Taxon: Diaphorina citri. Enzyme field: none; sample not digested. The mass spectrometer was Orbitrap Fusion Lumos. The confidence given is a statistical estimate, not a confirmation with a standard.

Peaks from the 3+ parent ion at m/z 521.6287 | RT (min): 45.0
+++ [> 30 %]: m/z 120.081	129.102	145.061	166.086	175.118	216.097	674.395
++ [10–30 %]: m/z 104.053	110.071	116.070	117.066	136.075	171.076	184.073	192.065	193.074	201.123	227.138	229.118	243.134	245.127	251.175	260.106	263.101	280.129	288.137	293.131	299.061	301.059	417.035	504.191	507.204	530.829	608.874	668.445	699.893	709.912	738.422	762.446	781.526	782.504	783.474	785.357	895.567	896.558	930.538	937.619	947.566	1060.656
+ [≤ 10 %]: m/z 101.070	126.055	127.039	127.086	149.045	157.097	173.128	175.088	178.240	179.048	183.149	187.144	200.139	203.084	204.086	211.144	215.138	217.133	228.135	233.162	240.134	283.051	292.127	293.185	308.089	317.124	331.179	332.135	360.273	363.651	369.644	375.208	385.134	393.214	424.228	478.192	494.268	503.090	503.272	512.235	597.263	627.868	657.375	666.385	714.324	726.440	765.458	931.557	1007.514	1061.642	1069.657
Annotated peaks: {"166.086": "y1 +F", "280.129": "y2 +N", "393.214": "y3 +L", "762.446": "y7", "947.566": "y9 +GK", "1060.656": "y10 +L", "530.829": "y10^2+", "608.874": "y12^2+ +GV", "674.395": "y13^2+ +M", "709.912": "y14^2+ +A", "738.422": "y15^2+ +G", "145.061": "b2 +SG", "216.097": "b3 +A", "263.101": "y2-NH3", "930.538": "y9-NH3", "117.066": "a2", "260.106": "internal GAM", "288.137": "internal MGV", "104.053": "imm. M", "120.081": "imm. F"}
Best candidate: SGAMGVLGKAKGLLNF
Est. probability: 0.99
Explained intensity: 39%
Backbone bonds with an ion: 10 of 15
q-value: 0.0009
From protein: Uncharacterized protein LOC103507921 isoform X2 (LOC103507921, A0A3Q0IVQ9)
Residues: 141-156
Species: Diaphorina citri
Neutral mass: 1561.864 Da